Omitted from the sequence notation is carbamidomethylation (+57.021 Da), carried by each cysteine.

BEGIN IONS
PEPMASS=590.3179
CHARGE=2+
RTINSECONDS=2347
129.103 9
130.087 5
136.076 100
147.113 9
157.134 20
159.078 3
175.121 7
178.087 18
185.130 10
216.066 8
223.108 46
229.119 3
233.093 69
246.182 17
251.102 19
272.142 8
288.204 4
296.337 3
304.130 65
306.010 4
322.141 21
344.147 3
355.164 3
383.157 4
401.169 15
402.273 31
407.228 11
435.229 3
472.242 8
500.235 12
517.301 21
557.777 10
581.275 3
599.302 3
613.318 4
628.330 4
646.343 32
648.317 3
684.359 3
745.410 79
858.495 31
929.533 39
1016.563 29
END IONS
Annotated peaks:
147.113	y1
246.182	y2
402.273	y4
517.301	y5
646.343	y6
745.410	y7
858.495	y8
929.533	y9
1016.563	y10
251.102	b2
322.141	b3
435.229	b4
129.103	y1-H2O
130.087	y1-NH3
628.330	y6-H2O
233.093	b2-H2O
304.130	b3-H2O
223.108	a2
407.228	a4
157.134	internal AI-CO
159.078	internal SA
185.130	internal AI
229.119	internal VE
344.147	internal VED
401.169	internal VEDG
136.076	immonium Y
Suggested sequence: YSAIVEDGVVK
Probability: 99%
Modifications: none; Formula: C53H86N12O18; Intensity explained: 87%; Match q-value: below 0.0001; Protein's organism: Brucella abortus; Observed mass: 1178.621 Da

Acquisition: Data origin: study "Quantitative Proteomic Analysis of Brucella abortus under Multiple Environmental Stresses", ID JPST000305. The sample material stems from Brucella abortus. Conditions of this sample: strain: 104-M; material: cells. Cleavage enzyme: trypsin. Data acquired on Q Exactive.